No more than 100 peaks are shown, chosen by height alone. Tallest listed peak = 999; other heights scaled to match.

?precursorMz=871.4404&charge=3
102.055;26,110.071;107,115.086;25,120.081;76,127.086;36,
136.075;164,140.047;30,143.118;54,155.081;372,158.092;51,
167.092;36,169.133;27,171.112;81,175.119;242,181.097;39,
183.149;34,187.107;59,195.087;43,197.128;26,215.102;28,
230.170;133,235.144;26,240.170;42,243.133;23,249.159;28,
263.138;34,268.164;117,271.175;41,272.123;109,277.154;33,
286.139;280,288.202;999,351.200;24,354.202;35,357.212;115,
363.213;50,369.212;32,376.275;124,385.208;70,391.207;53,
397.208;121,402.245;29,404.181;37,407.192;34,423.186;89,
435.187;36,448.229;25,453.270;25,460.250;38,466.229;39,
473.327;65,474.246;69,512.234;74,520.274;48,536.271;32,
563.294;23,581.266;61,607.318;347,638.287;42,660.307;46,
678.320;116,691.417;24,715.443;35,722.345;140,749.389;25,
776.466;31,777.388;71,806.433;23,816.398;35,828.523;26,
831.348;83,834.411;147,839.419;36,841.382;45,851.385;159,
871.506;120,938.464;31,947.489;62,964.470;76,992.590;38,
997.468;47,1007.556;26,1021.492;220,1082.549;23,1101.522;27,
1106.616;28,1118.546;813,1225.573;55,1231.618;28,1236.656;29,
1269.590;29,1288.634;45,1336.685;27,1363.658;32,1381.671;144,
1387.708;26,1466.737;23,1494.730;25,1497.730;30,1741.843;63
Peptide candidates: {"IGDVYPVGHTADVGIPGLEDFGDLR": 0.99}
Elemental formula: C117H178N30O38
Precursor mass error: +2.9 ppm
Explained intensity: 69%
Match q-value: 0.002
Protein: Calponin-homology (CH) domain-containing protein (NEMVEDRAFT_v1g239614, A7RNL3)
Protein's organism: Nematostella vectensis
Order not fixed by the main ion series: I1-G2, Y5-H9, T10-D12, V13-G14, G22-D23
Explained peaks: 102.055 (immonium E); 110.071 (immonium H); 120.081 (immonium F); 127.086 (int. PG-CO); 136.075 (immonium Y); 143.118 (a2); 155.081 (int. PG); 158.092 (y1-NH3); 167.092 (int. GH-CO); 169.133 (int. PV-CO); 171.112 (b2); 175.119 (y1); 187.107 (int. DV-CO); 195.087 (int. GH); 197.128 (int. PV); 215.102 (int. DV); 235.144 (int. VY-CO); 243.133 (int. LE); 263.138 (int. VY); 268.164 (int. GIP); 271.175 (y2-NH3); 272.123 (int. GDV); 286.139 (b3); 288.202 (y2); 357.212 (a4); 385.208 (b4); 391.207 (int. PVGH); 397.208 (int. PGLE); 435.187 (int. GDVY); 460.250 (y4); 512.234 (int. PGLED); 563.294 (int. PVGHTA); 607.318 (y5); 722.345 (y6); 851.385 (y7); 938.464 (b9); 964.470 (y8); 1021.492 (y9); 1101.522 (y10-NH3); 1118.546 (y10); 1225.573 (b12); 1231.618 (y11); 1363.658 (b14-H2O); 1381.671 (b14); 1387.708 (y13)

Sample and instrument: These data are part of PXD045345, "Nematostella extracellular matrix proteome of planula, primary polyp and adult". This one is from Nematostella vectensis. Sample conditions: material: decellularized mesoglea (extracellular matrix). The proteins were cleaved with trypsin. Instrument used: Q Exactive.